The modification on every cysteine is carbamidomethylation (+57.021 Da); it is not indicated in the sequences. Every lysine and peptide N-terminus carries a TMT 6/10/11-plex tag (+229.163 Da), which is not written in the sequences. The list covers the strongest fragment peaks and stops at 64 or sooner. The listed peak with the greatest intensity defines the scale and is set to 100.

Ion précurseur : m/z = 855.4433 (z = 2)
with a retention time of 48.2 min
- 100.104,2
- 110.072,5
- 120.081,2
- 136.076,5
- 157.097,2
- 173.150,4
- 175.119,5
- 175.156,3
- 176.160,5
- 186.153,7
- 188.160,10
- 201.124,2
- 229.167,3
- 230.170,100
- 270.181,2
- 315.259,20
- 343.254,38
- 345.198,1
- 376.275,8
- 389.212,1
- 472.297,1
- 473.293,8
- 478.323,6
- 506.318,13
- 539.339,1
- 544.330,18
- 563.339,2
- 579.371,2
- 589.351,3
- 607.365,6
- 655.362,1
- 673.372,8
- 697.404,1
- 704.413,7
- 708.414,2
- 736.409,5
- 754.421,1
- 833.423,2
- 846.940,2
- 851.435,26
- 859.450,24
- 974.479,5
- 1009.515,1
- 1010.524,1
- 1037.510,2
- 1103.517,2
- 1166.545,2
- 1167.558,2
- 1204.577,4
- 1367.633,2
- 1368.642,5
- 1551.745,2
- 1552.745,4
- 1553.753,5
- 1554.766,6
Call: LYTEDWEAD[-18.0106]K (prob. 90%)
Modified residues: dehydration on D9
Molecular formula: C73[13C]8H118N14[15N]2O24
Monoisotopic mass: 1708.8714 Da
Cleavages seen: 9 of 9
Observed mass: 1708.872 Da
Residues whose order the peaks leave open: none
Assigned peaks:
136.076  imm(Y)
230.170  intact tag
315.259  a1
343.254  b1
376.275  y1
473.293  y2
478.323  a2
506.318  b2
544.330  y3
579.371  a3
589.351  b3-18
607.365  b3
655.362  y4-18
673.372  y4
708.414  a4
736.409  b4
833.423  b5-18
851.435  b5
859.450  y5
974.479  y6
1009.515  a6
1010.524  a6 iso1
1037.510  b6
1103.517  y7
1204.577  y8
1367.633  y9

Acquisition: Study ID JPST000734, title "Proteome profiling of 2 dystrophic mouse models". The sample was taken from Mus musculus. The sample: strain: C57BL/6 background; material: tibialis anterior muscle; health: mixed: healthy and Duchenne muscular dystrophy models; multiplexed genotypes: wild type, mdx, mdx52 (3 mice each); fraction: IEF fraction 23. Protease: trypsin. These are HCD spectra acquired on Q Exactive.